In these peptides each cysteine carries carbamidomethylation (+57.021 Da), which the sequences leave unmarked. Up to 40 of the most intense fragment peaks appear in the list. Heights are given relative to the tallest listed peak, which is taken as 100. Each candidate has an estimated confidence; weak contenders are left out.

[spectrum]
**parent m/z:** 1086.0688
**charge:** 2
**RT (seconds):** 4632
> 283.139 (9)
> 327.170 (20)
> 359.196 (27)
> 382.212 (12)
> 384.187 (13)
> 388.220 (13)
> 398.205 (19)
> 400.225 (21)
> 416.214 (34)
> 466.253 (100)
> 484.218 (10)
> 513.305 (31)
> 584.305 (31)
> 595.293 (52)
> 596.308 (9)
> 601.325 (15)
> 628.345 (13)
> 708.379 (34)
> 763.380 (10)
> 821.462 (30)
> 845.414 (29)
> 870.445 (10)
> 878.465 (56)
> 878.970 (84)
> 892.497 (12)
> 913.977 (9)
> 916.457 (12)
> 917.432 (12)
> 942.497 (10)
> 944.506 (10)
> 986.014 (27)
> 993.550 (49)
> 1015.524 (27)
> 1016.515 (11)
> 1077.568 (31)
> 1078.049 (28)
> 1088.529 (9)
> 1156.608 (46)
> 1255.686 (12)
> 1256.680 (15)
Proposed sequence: SLSGAPANFAVYTALLEPHGR [0.99]
Mods: none
Formula: C98H151N27O29
Calculated monoisotopic mass: 2170.1171 Da
Share of listed intensity explained: 77%
Backbone bonds with an ion: 14 of 20
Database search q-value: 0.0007
Observed mass: 2170.123 Da
Peptide ends: one end was not made by the enzyme
Order not shown by the fragments: S1-L2, P6-A7, N8-F9, P18-R21
Peak assignments: y_4 466.253; y_5 +E 595.293; y_6 +L 708.379; y_7 +L 821.462; y_8 +A 892.497; y_9 +T 993.550; y_10 +Y 1156.608; y_11 +V 1255.686; y_11^2+ 628.345; y_16^2+ 878.465; y_17^2+ +A 913.977; y_18^2+ +G 942.497; y_19^2+ +S 986.014; b_5 416.214; b_7 +PA 584.305; b_9 +NF 845.414; b_10 +A 916.457; b_11 +V 1015.524; b_4-18 327.170; b_5-18 398.205; a_5 388.220; parent-17^2+ 1077.568; int(PAN) 283.139; y_16^2+ isotope 878.970; y_11 isotope 1256.680

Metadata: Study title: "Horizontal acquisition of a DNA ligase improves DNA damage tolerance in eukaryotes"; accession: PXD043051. The sample was taken from Adineta vaga. Experimental condition: material: whole animal soluble protein extract. Proteolysis was carried out with trypsin. What were the spectra measured on? timsTOF Pro.